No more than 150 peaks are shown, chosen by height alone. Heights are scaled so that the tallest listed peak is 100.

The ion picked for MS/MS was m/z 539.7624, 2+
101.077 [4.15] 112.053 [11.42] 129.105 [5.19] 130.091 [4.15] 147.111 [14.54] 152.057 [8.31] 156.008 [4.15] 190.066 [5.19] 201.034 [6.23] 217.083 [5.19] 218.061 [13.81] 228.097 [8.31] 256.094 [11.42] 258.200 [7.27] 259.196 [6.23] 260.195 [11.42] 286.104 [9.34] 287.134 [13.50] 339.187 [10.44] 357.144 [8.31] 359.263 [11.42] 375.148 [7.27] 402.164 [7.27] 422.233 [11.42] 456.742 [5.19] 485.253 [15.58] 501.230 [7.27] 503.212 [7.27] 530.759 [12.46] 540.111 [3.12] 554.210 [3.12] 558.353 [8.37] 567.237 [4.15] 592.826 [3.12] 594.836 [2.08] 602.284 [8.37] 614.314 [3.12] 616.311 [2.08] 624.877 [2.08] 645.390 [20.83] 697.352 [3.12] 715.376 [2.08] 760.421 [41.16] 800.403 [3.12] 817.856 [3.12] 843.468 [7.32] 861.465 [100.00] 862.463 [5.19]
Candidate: GC[Carbamidomethyl]TDSAQVLK
Posterior probability: 99%
Mods: carbamidomethylation on C2
Monoisotopic mass: 1077.5125 Da
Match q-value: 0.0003
Order taken from the database: G1-C2, A6-Q7
Peak assignments: 147.111 y1, 190.066 a2, 218.061 b2, 260.195 y2, 287.134 SAQ internal, 359.263 y3, 375.148 TDSA internal, 422.233 y8-H2O++, 530.759 precursor-H2O++, 558.353 y5, 645.390 y6, 760.421 y7, 843.468 y8-H2O, 861.465 y8, 862.463 y8 M+1

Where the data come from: The sample derives from Arabidopsis thaliana. The proteins were cleaved with trypsin. For these measurements the instrument was TripleTOF 5600.